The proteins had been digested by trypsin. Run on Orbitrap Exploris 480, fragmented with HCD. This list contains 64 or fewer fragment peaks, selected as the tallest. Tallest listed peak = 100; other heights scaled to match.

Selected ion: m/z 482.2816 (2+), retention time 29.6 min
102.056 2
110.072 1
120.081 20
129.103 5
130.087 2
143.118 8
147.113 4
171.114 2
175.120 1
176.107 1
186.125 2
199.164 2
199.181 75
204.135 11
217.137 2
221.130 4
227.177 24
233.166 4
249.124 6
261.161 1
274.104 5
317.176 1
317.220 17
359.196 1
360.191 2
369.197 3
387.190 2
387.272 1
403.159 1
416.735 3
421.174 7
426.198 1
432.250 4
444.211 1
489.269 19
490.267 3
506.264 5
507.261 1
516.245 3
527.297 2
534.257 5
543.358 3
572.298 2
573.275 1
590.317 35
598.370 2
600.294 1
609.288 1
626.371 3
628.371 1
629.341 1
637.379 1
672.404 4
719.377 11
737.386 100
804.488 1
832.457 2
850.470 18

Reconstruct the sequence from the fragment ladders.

Precursor m/z = 482.2816, charge = 2+, neutral mass = 962.549 Da.

The y ladder begins at 19.018 (water plus a proton) and is read from the C-terminus:
y1 147.113: +128.095 = K
y2 204.135: +57.022 = G
y3 317.220: +113.085 = L/I
y4 432.250: +115.030 = D
y5 489.269: +57.019 = G
y6 590.317: +101.048 = T
y7 737.386: +147.069 = F
y8 850.470: +113.084 = L/I
What remains between the final y ion and the whole peptide (MH+)? 113.09 = L/I

Peptide match LLFTGDLGK; calc. mass 962.544 Da. These steps cannot tell L from I.

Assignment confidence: 99%
Matched peaks: 120.08: F immonium | 129.10: y(1)-H2O | 130.09: y(1)-NH3 | 143.12: int(LG-CO) | 147.11: y(1) | 171.11: int(LG) | 186.13: y(2)-H2O | 199.18: a(2) | 204.14: y(2) | 221.13: int(FT-CO) | 227.18: b(2) | 233.17: int(LF-CO) | 249.12: int(FT) | 261.16: int(LF) | 274.10: int(TGD) | 317.22: y(3) | 360.19: y(7)-H2O(2+) | 369.20: y(7)(2+) | 387.19: int(TGDL) | 416.74: y(8)-H2O(2+) | 421.17: int(FTGD) | 432.25: y(4) | 489.27: y(5) | 590.32: y(6) | 719.38: y(7)-H2O | 737.39: y(7) | 832.46: y(8)-H2O | 850.47: y(8)